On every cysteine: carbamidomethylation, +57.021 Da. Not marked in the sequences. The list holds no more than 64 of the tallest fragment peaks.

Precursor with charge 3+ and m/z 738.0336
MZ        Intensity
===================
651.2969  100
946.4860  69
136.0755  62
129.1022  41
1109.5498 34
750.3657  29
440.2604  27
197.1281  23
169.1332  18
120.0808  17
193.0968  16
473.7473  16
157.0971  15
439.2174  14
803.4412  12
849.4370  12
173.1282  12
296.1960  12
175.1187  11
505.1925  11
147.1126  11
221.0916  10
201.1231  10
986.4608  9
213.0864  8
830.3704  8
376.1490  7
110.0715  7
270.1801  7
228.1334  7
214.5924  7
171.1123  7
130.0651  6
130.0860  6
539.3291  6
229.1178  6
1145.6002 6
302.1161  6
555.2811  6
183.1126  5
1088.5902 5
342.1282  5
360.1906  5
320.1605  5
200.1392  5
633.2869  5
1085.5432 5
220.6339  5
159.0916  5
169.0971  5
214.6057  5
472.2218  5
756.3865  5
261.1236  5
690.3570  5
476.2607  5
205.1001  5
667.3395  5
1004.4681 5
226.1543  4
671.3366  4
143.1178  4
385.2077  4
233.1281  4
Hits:
#1 GVLN(deam)GTAAAM(ox)TVYPVVPDYEK (98%)
Molecular formula: C99H154N22O33S; Explained intensity: 72%; Backbone bonds with an ion: 12 of 20; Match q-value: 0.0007; Residues the ladder does not order: G1-V2, G5-A9, M10-T11, P17-D18, Y19-E20
Interpreted peaks:
651.2969 y5
946.4860 y8
136.0755 Imm-Y
129.1022 a2
1109.5498 y9
750.3657 y6
197.1281 int(PV)
169.1332 int(PV-CO)
473.7473 y8 2+
157.0971 b2
439.2174 y3
849.4370 y7
173.1282 int(TV-CO)
296.1960 int(PVV)
505.1925 int(PDYE)
147.1126 y1
201.1231 int(TV)
986.4608 b11-H2O
213.0864 int(PD)
376.1490 int(PDY)
270.1801 b3
130.0860 y1-NH3
229.1178 int(LN(deam))
555.2811 y9 2+
183.1126 int(TV-H2O)
360.1906 int(VYP)
633.2869 y5-H2O
756.3865 b9
261.1236 int(YP)
667.3395 b8-H2O
1004.4681 b11
671.3366 int(PVVPDY)
385.2077 b4
233.1281 int(YP-CO)

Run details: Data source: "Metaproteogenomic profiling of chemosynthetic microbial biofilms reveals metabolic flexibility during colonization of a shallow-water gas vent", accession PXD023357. Conditions of this sample: organism: microbial mat metagenome (Epsilon- and Gammaproteobacteria); material: filamentous microbial biofilm; setting: shallow-water marine gas vent, about 3 m depth; extract: total protein, Laemmli buffer and urea, in-gel trypsin digest; method: label-free nanoLC-MS/MS, C18, Q Exactive HF, data-dependent acquisition. Digest: trypsin.